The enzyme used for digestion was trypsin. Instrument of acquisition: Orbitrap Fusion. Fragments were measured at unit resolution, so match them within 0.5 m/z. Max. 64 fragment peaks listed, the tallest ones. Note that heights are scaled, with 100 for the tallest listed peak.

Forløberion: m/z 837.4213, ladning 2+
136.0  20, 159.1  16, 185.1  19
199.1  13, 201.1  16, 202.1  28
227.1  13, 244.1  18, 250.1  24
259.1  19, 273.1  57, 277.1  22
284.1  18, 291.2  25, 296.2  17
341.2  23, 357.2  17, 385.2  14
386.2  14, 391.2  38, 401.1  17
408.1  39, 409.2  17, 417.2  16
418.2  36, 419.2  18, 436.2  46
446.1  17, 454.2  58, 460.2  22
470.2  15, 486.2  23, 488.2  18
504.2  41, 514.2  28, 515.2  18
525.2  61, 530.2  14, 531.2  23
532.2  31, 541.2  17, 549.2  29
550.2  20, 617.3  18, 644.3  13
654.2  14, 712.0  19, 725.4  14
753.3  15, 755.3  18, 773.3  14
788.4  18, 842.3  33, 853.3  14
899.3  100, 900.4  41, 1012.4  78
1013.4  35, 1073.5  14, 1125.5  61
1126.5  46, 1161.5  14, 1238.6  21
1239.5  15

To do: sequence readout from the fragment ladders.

For the precursor at m/z 837.4213 in charge state 2+, the neutral mass is 1672.828 Da.

The y-ion series, read from the C-terminus, with a start of 19.018 (water plus a proton):
y? 291.2: +272.2 = a gap that this step does not resolve
y? 454.2: +163.0 = Y
y? 525.2: +71.0 = A
y? 654.2: +129.0 = E
y? 755.3: +101.1 = T
y? 842.3: +87.0 = S
y? 899.3: +57.0 = G
y? 1012.4: +113.1 = L/I
y? 1125.5: +113.1 = L/I
y? 1238.6: +113.1 = L/I
Delta mass, final y ion to intact peptide (MH+): 435.2 = a gap that this step does not resolve

Reading from the N-terminal end, the b series starts at a proton (1.007):
b2 159.1: +158.1 = a gap, perhaps A + S, or G + T
b3 273.1: +114.0 = N
b4 436.2: +163.1 = Y
b5 549.2: +113.0 = L/I

So far the sequence reads {158.1}NYLLLGSTEAY{272.2}, with masses in place of the unread parts. Mass does not tell L from I, so L stands for either.

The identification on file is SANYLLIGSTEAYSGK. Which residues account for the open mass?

158.1 Da is SA, whose residues add up to 158.069.
272.2 Da is SGK, whose residues add up to 272.148.
Peptide mass: 1672.831 Da (calculated).

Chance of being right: 0.99
Assignments: 291.2 y3 | 454.2 y4 | 525.2 y5 | 654.2 y6 | 755.3 y7 | 842.3 y8 | 899.3 y9 | 1012.4 y10 | 1125.5 y11 | 1238.6 y12 | 159.1 b2 | 273.1 b3 | 436.2 b4 | 549.2 b5 | 418.2 b4-H2O | 531.2 b5-H2O | 532.2 b5-NH3 | 644.3 b6-H2O | 408.1 a4 | 136.0 Imm-Y | 900.4 y9 M+1 | 1013.4 y10 M+1 | 1126.5 y11 M+1 | 1239.5 y12 M+1